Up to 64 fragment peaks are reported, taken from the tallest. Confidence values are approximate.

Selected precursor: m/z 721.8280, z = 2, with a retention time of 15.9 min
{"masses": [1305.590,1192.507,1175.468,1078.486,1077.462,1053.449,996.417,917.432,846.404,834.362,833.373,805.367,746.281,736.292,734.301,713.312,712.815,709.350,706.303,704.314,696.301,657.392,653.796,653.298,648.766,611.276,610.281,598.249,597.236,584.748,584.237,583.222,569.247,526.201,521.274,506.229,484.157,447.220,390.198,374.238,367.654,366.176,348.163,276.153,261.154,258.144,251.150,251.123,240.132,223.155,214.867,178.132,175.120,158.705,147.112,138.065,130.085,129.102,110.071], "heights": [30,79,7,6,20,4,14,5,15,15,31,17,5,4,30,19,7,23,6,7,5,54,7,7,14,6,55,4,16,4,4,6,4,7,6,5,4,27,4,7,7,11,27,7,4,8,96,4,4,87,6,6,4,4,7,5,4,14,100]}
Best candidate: HLDC[+57.0215]AHVYGNEK [0.99]
Mods: carbamidomethylation on C4
Precursor error: +0.4 ppm
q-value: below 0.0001
Protein: NADP-dependent oxidoreductase domain-containing protein (A0A7M6UVA9)
Location: 45-56
Species: Nasonia vitripennis
Order taken from the database: none
Interpreted peaks: y1 (147.112), y2 (276.153), y3 (390.198), y4 (447.220), y5 (610.281), y6 (709.350), y7 (846.404), y8 (917.432), y9 (1077.462), y10 (1192.507), y11 (1305.590), y11^2+ (653.298), b2 (251.150), b3 (366.176), b4 (526.201), b5 (597.236), b6 (734.301), b6^2+ (367.654), b7 (833.373), b8 (996.417), b9 (1053.449), b11^2+ (648.766), y1-H2O (129.102), y1-NH3 (130.085), y2-H2O (258.144), y10-NH3 (1175.468), b3-H2O (348.163), a2 (223.155), a5 (569.247), a6 (706.303), precursor-H2O^2+ (712.815), precursor-NH3^2+ (713.312), DC[+57.0215]AH internal (484.157), imm(H) (110.071), y11^2+ iso1 (653.796)

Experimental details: organism=Nasonia vitripennis. Protease: trypsin. Mass spectrometer used: Q Exactive HF.